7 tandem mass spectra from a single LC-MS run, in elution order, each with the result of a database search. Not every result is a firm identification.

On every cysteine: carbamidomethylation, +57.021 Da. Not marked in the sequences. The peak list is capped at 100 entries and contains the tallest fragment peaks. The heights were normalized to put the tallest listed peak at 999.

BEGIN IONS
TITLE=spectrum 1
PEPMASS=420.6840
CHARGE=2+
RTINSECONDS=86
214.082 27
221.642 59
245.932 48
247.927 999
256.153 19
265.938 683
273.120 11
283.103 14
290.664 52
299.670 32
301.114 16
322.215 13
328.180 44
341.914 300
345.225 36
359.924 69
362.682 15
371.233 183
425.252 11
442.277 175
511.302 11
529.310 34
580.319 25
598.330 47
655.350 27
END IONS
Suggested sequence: SGS[Phospho]SPGLR, 0.60; alternatively SGSS[Phospho]PGLR, 0.40
The fragments leave the site open.
Assigned peaks (first sequence): 214.082 b3-98; 221.642 y4^2+; 256.153 y5-18^2+; 299.670 y6-98^2+; 301.114 b4-98; 328.180 y7-98^2+; 345.225 y3; 425.252 y4-17; 442.277 y4; 511.302 y5-18; 529.310 y5; 598.330 y6-98; 655.350 y7-98

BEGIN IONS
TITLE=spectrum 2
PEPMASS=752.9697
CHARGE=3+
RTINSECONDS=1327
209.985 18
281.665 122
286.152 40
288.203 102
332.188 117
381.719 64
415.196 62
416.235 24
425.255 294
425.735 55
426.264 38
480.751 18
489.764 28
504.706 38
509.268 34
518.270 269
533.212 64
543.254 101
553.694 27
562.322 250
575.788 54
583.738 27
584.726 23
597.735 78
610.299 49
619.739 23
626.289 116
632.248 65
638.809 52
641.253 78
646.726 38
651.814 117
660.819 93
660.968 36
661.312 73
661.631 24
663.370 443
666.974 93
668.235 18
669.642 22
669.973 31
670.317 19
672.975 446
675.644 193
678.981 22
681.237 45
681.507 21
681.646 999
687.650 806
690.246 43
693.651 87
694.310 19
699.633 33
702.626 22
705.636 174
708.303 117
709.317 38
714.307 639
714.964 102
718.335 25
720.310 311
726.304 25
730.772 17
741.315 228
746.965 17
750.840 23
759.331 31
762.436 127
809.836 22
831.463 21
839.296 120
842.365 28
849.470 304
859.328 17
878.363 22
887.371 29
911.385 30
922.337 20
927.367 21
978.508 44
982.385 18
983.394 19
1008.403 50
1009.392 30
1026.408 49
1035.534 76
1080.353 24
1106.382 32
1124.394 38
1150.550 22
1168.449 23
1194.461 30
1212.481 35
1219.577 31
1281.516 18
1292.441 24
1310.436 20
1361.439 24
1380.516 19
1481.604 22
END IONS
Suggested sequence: REEQT[Phospho]DTS[Phospho]DGESVTHHIR, 0.98
Elemental formula: C83H135N29O41P2
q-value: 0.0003
Assigned peaks: 281.665 y4^2+; 286.152 b2; 288.203 y2; 332.188 y5^2+; 381.719 y6^2+; 415.196 b3; 416.235 y7-18^2+; 480.751 y8-18^2+; 489.764 y8^2+; 509.268 y9-18^2+; 518.270 y9^2+; 543.254 b4; 562.322 y4; 575.788 y10^2+; 610.299 y11-98^2+; 626.289 b5-98; 660.819 y12-98^2+; 663.370 y5; 718.335 y13-98^2+; 720.310 prec-98^3+; 741.315 b6-98; 746.965 prec-18^3+; 762.436 y6; 831.463 y7-18; 839.296 b6; 842.365 b7-98; 849.470 y7; 922.337 b7-18; 978.508 y8; 1035.534 y9; 1124.394 b9-98; 1150.550 y10; 1219.577 y11-98; 1310.436 b11-98

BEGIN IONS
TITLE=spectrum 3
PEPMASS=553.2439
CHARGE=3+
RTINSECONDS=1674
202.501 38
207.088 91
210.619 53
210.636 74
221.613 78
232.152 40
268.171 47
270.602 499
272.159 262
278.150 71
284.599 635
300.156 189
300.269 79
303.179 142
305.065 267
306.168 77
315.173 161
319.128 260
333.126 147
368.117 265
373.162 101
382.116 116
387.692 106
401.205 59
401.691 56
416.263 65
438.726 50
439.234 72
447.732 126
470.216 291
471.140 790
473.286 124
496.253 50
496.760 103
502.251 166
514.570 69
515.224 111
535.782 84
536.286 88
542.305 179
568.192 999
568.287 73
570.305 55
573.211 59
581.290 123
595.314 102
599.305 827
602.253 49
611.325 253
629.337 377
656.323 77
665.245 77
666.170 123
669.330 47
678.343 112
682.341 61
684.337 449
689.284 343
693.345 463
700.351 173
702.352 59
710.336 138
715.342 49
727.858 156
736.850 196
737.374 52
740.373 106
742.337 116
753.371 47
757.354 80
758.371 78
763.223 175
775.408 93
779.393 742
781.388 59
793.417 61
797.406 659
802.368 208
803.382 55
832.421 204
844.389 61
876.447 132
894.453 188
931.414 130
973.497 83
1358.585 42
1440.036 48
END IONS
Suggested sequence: SSGGREDLESS[Phospho]GLQR, 0.90; alternatively SSGGREDLES[Phospho]SGLQR, 0.10
The fragments leave the site open.
Elemental formula: C61H105N22O30P
Assigned peaks (first sequence): 303.179 y2; 315.173 y6-98^2+; 401.691 b8^2+; 416.263 y3; 473.286 y4; 542.305 y5-98; 629.337 y6-98; 689.284 b7; 693.345 y13-98^2+; 742.337 y13^2+; 758.371 y7-98; 802.368 b8; 931.414 b9

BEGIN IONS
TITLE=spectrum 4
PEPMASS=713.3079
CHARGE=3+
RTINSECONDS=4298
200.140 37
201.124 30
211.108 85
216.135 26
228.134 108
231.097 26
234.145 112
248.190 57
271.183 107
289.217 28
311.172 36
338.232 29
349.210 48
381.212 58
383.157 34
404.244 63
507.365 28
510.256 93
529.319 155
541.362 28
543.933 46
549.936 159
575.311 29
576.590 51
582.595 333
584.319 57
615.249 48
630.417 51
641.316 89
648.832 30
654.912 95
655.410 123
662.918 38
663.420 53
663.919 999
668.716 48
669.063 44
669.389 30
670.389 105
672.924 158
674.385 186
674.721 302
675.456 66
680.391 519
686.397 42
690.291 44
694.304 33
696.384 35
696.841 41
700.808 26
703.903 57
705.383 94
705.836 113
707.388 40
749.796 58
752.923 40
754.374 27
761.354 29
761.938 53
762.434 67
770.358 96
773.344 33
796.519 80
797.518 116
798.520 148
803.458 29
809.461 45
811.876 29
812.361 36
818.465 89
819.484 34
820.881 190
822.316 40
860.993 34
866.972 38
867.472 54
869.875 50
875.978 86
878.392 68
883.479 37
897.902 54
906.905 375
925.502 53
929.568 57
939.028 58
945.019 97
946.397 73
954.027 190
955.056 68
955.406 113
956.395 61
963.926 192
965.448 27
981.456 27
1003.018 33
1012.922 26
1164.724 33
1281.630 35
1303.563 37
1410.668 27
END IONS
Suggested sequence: LNGDTEEGFNRLS[Phospho]DEFSK, 0.99
Elemental formula: C87H133N24O37P
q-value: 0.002
Assigned peaks: 200.140 a2; 211.108 b2-17; 216.135 y2-18; 228.134 b2; 234.145 y2; 381.212 y3; 383.157 b4-17; 510.256 y4; 641.316 y11-98^2+; 690.291 y11^2+; 694.304 y6-98; 705.836 y12-98^2+; 770.358 y13-98^2+; 820.881 y14-98^2+; 869.875 y14^2+; 878.392 y15-98^2+; 906.905 y16-98^2+; 946.397 b9-17; 963.926 y17-98^2+; 1012.922 y17^2+; 1281.630 y11-98; 1410.668 y12-98

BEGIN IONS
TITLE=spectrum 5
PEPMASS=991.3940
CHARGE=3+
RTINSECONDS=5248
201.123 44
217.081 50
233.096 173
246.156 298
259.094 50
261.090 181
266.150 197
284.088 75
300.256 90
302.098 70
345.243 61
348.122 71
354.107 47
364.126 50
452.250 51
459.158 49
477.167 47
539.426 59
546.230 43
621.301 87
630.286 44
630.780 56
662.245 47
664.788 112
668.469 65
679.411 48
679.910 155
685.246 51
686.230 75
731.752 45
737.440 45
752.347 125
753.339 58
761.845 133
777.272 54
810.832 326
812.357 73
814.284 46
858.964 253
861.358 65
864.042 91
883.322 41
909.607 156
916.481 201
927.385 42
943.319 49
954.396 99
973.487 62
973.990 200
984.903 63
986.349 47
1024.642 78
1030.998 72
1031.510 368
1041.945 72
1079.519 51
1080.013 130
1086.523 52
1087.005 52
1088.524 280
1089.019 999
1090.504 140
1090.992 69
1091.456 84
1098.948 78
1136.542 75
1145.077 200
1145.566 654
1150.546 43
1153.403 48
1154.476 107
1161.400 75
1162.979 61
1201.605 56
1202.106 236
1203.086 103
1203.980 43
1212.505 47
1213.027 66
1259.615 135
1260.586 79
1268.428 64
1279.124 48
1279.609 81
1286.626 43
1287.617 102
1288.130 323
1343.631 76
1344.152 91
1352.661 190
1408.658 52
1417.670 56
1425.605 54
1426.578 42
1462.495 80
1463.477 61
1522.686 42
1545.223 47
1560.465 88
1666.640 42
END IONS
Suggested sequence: SVS[Phospho]PVQDLDDDTPPS[Phospho]PAHSDMPYDAR, 0.50; alternatively S[Phospho]VSPVQDLDDDTPPS[Phospho]PAHSDMPYDAR, 0.45
The fragments leave the site open.
Assigned peaks (first sequence): 246.156 y2; 354.107 b3; 452.250 b5-98; 546.230 y9^2+; 621.301 y5; 630.286 y11^2+; 664.788 y12-98^2+; 752.347 y6; 761.845 y14-98^2+; 810.832 y14^2+; 812.357 y15-98^2+; 861.358 y15^2+; 927.385 y17-98^2+; 954.396 y8; 984.903 y18-98^2+; 1091.456 y9; 1098.948 y20-98^2+; 1162.979 y21-98^2+; 1212.505 y22-98^2+; 1425.605 y13-98; 1522.686 y14-98

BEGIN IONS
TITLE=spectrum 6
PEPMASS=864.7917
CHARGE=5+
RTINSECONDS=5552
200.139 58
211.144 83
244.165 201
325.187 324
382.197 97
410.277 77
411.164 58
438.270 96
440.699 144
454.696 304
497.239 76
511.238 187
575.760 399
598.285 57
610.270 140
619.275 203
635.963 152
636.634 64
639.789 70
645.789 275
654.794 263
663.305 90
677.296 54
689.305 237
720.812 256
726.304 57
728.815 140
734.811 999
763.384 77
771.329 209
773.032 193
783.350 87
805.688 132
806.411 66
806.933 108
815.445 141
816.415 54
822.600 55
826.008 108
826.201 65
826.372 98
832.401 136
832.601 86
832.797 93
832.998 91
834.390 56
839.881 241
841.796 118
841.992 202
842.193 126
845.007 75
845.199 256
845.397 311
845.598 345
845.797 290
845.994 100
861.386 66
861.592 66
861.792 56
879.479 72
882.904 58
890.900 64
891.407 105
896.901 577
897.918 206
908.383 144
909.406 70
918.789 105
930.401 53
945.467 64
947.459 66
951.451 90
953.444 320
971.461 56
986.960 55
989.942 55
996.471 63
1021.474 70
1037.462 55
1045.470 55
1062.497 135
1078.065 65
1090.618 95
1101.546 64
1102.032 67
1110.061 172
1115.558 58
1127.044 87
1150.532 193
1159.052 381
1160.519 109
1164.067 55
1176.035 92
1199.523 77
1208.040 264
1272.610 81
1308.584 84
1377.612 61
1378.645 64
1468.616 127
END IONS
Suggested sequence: DREGPTDHLESACPLNLPLQNNHT[Phospho]AADM[Oxidation]YLSPVRS[Phospho]PK, 0.50; alternatively DREGPTDHLESACPLNLPLQNNHTAADM[Oxidation]YLS[Phospho]PVRS[Phospho]PK, 0.35; alternatively DREGPTDHLESACPLNLPLQNNH[Oxidation]TAADMYLS[Phospho]PVRS[Phospho]PK, 0.05
The fragments leave the site open.
Assigned peaks (first sequence): 211.144 internal-PL; 244.165 y2; 325.187 internal-PLN; 382.197 y6^2+; 411.164 y3; 438.270 internal-PLNL; 454.696 b8^2+; 511.238 b9^2+; 575.760 b10^2+; 610.270 b11-18^2+; 619.275 b11^2+; 635.963 b17^3+; 645.789 b12-18^2+; 654.794 b12^2+; 726.304 b13-17^2+; 734.811 b13^2+; 763.384 y6; 771.329 b7; 805.688 y20^3+; 832.401 y7-18; 839.881 b15^2+; 845.199 prec-98^5+; 845.397 prec-98^5+ iso1; 845.598 prec-98^5+ iso2; 845.797 prec-98^5+ iso3; 861.386 prec-17^5+; 861.592 prec-17^5+ iso1; 861.792 prec-17^5+ iso2; 896.901 b16^2+; 908.383 b8; 951.451 y24^3+; 953.444 b17^2+; 989.942 y17-98^2+; 1021.474 b9; 1159.052 y20-98^2+; 1176.035 y20-64^2+; 1199.523 y20-17^2+; 1208.040 y20^2+; 1272.610 y22-98^2+; 1308.584 b12; 1468.616 b13

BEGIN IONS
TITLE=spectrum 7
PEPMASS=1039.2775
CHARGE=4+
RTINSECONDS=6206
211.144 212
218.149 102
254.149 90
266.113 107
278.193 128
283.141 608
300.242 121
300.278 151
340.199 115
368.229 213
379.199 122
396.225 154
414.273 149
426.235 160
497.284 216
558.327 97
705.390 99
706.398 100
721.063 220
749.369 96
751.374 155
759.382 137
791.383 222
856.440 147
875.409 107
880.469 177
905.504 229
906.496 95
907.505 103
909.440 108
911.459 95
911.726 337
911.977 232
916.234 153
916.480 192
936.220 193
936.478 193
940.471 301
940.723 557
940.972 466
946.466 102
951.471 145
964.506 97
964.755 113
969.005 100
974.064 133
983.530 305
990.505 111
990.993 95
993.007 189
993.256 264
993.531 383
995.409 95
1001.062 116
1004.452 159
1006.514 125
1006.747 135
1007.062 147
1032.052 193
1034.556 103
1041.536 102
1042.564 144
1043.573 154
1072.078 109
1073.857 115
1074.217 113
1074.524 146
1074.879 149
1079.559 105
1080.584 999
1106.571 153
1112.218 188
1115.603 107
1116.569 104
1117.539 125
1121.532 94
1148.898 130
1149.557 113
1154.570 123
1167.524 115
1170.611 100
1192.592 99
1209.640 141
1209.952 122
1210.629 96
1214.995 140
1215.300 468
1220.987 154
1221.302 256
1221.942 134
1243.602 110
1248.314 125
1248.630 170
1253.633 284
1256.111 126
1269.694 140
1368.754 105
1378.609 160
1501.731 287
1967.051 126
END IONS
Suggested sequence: NAPLPSLQNGPNTPNKPSS[Phospho]PPPPQQFVVQHSLFGSPVAK, 0.35; alternatively NAPLPS[Phospho]LQNGPNTPNKPSSPPPPQQFVVQHSLFGSPVAK, 0.25; alternatively NAPLPSLQNGPNT[Phospho]PNKPSSPPPPQQFVVQHSLFGSPVAK, 0.25; alternatively NAPLPSLQNGPNTPNKPS[Phospho]SPPPPQQFVVQHSLFGSPVAK, 0.05
The fragments leave the site open.
Assigned peaks (first sequence): 218.149 y2; 266.113 b3-17; 283.141 b3; 340.199 internal-PNK; 368.229 a4; 379.199 b4-17; 396.225 b4; 414.273 y4; 426.235 internal-PSLQ; 558.327 y6; 705.390 y7; 905.504 y9; 983.530 y18^2+; 993.007 y37^4+; 993.256 y37^4+ iso1; 1032.052 y19^2+; 1042.564 y10; 1043.573 y10 iso1; 1072.078 y20-17^2+; 1073.857 y30^3+; 1080.584 y20^2+; 1154.570 y32^3+; 1170.611 y11; 1253.633 y35^3+; 1256.111 b24^2+; 1269.694 y12; 1368.754 y13

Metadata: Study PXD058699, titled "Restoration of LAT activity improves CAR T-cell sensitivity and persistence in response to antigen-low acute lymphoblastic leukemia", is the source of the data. organism=Homo sapiens. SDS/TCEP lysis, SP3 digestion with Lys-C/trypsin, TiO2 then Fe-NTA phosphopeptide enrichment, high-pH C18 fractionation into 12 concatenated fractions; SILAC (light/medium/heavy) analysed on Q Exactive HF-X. The sample: strain: Jurkat (CD22BBz CAR clone) co-incubated with NALM6; material: cells; time: 15 min co-incubation; extract: phosphopeptides (TiO2 and Fe-NTA enrichment); fraction: high pH fraction 5. Cleaved with trypsin. Mass spectrometer: Q Exactive HF-X. Fragmentation method: HCD.